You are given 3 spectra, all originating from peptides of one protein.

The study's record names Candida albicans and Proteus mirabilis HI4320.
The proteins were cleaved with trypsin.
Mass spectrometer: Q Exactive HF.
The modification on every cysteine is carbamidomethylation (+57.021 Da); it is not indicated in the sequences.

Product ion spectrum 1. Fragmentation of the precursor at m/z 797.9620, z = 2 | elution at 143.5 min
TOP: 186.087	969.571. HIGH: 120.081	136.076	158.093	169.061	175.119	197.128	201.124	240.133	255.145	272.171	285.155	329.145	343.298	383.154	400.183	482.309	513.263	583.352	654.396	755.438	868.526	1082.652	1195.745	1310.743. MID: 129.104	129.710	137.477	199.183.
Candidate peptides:
1) ANVDILTLTATPIPR | confident, 99%
Peak assignments:
b2: 186.087
y9: 969.571
y10: 1082.652
b4: 400.183
y2-NH3: 255.145
y8: 868.526
y7: 755.438
y4: 482.309
y1: 175.119
y2: 272.171
b5: 513.263
y6: 654.396
y5: 583.352
y11: 1195.745
b2-NH3: 169.061
a2: 158.093
b3: 285.155
b4-NH3: 383.154
internal NVD: 329.145

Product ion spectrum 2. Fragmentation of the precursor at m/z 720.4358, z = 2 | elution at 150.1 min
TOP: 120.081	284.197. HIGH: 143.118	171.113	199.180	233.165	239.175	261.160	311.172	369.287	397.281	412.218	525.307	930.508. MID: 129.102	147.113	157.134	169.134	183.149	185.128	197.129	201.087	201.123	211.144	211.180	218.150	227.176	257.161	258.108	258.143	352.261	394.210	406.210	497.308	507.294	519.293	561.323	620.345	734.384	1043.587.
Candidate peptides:
1) GILILPVNTLMQK | confident, 99%
Peak assignments:
b3: 284.197
b2: 171.113
a2: 143.118
y8: 930.508
internal PVN: 311.172
b4: 397.281
internal PVNT: 412.218
a4: 369.287
y6: 734.384
y3: 406.210
y1-H2O: 129.102
y1: 147.113
y4: 519.293
y9: 1043.587
y2-H2O: 257.161
y2-NH3: 258.143
y5: 620.345

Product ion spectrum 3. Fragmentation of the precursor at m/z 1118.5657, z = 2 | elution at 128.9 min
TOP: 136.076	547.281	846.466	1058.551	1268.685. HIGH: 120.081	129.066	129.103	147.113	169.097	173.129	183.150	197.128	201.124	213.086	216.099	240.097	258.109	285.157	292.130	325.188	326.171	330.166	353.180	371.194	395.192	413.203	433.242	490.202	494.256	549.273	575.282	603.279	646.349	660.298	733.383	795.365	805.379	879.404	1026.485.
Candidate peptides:
1) AGYTNLGYQPLPDLSVNAQSK | confident, 99%
Peak assignments:
imm. Y: 136.076
y10: 1058.551
y12: 1268.685
y5: 547.281
y8: 846.466
y7: 733.383
y6: 646.349
internal LS: 201.124
internal LPD: 326.171
internal TN: 216.099
y1-H2O: 129.103
b3: 292.130
b7-NH3: 660.298
y4: 433.242
internal LS-CO: 173.129
y1: 147.113
b6-NH3: 603.279
internal PD: 213.086
internal NLG: 285.157
internal PDLS: 413.203
b2: 129.066

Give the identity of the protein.
Transcription-repair-coupling factor (mfd, B4EVF1, Proteus mirabilis).

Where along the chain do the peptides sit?
GILILPVNTLMQK (104-116), AGYTNLGYQPLPDLSVNAQSK (347-367), ANVDILTLTATPIPR (746-760).

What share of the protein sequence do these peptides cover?
Residues covered: 49; residues in the protein: 1151; coverage: 4%.